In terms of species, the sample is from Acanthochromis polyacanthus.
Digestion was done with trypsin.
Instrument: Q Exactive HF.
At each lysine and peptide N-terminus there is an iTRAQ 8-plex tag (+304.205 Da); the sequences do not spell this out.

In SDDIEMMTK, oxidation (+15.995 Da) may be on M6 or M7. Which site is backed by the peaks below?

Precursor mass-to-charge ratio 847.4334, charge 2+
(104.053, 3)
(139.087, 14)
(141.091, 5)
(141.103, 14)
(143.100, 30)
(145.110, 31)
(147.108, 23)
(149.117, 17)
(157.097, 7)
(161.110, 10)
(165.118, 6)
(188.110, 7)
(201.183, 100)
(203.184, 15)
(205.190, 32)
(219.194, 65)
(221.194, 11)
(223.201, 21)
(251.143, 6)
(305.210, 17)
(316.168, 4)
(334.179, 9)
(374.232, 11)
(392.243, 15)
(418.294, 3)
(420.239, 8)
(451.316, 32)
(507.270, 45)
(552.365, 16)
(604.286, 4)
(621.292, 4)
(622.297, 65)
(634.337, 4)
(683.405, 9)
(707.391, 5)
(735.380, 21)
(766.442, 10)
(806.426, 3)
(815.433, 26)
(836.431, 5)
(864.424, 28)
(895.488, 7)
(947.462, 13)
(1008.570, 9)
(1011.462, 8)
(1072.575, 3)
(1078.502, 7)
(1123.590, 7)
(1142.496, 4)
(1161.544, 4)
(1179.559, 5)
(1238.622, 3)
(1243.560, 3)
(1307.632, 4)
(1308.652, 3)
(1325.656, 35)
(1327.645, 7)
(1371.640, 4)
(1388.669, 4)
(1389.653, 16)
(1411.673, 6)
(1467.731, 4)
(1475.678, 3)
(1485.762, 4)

Site = M6; peptide = SDDIEM[+15.9949]MTK. Fits M6, not M7: y3 at 683.405 and b6 at 1011.462.

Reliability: 0.99
Fragment assignments: 104.053 (M immonium), 305.210 (cleaved tag), 392.243 (b1), 451.316 (y1), 507.270 (b2), 552.365 (y2), 604.286 (b3-H2O), 622.297 (b3), 683.405 (y3), 707.391 (a4), 735.380 (b4), 766.442 (y4-CH4SO), 815.433 (precursor-CH4SO++), 836.431 (a5), 864.424 (b5), 895.488 (y5-CH4SO), 947.462 (b6-CH4SO), 1008.570 (y6-CH4SO), 1011.462 (b6), 1072.575 (y6), 1078.502 (b7-CH4SO), 1123.590 (y7-CH4SO), 1142.496 (b7), 1238.622 (y8-CH4SO)